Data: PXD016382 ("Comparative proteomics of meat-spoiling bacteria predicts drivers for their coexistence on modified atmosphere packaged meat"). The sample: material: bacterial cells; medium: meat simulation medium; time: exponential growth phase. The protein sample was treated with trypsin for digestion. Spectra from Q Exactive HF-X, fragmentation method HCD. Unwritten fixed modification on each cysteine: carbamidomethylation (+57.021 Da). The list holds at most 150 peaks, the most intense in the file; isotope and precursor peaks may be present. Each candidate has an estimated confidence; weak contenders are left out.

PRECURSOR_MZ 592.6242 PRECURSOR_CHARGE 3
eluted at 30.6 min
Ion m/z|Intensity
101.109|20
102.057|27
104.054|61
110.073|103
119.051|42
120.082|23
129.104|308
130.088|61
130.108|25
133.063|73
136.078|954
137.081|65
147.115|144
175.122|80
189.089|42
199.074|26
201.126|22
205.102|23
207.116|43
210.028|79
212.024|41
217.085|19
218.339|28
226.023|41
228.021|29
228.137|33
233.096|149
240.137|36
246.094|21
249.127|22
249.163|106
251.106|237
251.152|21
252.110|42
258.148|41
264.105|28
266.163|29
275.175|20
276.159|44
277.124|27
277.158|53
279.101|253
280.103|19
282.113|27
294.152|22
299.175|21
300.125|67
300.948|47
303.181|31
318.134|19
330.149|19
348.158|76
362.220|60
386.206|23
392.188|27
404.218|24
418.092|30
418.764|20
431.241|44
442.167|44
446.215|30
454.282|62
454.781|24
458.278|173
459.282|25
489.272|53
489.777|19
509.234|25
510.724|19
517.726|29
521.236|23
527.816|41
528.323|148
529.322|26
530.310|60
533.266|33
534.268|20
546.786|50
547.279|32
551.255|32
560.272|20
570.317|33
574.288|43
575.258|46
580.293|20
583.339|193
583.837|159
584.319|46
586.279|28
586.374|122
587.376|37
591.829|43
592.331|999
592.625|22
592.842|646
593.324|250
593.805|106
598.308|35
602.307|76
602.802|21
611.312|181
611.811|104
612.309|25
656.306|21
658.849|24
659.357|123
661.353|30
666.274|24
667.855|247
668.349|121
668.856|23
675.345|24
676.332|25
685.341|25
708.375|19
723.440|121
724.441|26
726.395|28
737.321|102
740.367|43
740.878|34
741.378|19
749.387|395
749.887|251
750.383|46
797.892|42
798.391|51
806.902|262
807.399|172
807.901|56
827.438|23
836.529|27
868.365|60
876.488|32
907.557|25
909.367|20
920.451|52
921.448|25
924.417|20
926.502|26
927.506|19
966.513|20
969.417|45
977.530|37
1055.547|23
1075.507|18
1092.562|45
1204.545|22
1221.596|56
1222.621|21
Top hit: YDYLEDTSKKEQEK
Probability correct: 99%
Calculated monoisotopic mass: 1774.8261 Da | Cleavages seen: 12 of 13 | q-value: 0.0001 | Protein match: Uncharacterized protein (CNY62_02905, A0A291BW23) | Measured neutral mass: 1774.851 Da | Order taken from the database: S8-K9
What each peak is: y1 = 147.12 | y2 = 276.16 | y3 = 404.22 | y4 = 533.27 | y5 = 661.35 | y7 = 876.49 | y8 = 977.53 | y8 2+ = 489.27 | y9 = 1092.56 | y9 2+ = 546.79 | y10 = 1221.60 | y10 2+ = 611.31 | y11 2+ = 667.86 | y12 2+ = 749.39 | y13 2+ = 806.90 | b2 = 279.10 | b3 = 442.17 | y1-H2O = 129.10 | y1-NH3 = 130.09 | y2-H2O = 258.15 | y3-H2O = 386.21 | y10-H2O 2+ = 602.31 | y10-NH3 2+ = 602.80 | y11-H2O 2+ = 658.85 | y12-H2O 2+ = 740.37 | y12-NH3 2+ = 740.88 | y13-H2O 2+ = 797.89 | y13-NH3 2+ = 798.39 | b5-H2O = 666.27 | a2 = 251.11 | prec 3+ = 592.63 | internal-TS = 189.09 | internal-DT-H2O = 199.07 | internal-DT = 217.09 | internal-YL-CO = 249.16 | internal-YL = 277.16 | internal-DYL = 392.19 | imm K = 101.11 | imm E = 102.06 | imm Y = 136.08 | y1-H2O iso1 = 130.11 | imm Y iso1 = 137.08 | a2 iso1 = 252.11 | b2 iso1 = 280.10 | y8 2+ iso1 = 489.78 | y4 iso1 = 534.27 | y10 2+ iso1 = 611.81 | y10 2+ iso2 = 612.31 | y12-NH3 2+ iso1 = 741.38 | y12 2+ iso1 = 749.89 | y12 2+ iso2 = 750.38 | y13 2+ iso1 = 807.40 | y13 2+ iso2 = 807.90
Likely interfering peptide: EFALHKPVSR (2+), giving y1 = 175.12 | b2 = 277.12 | b3 = 348.16 | y4 = 458.28 | y5 = 586.37 | b5 = 598.31 | y6 = 723.44 | y8 = 907.56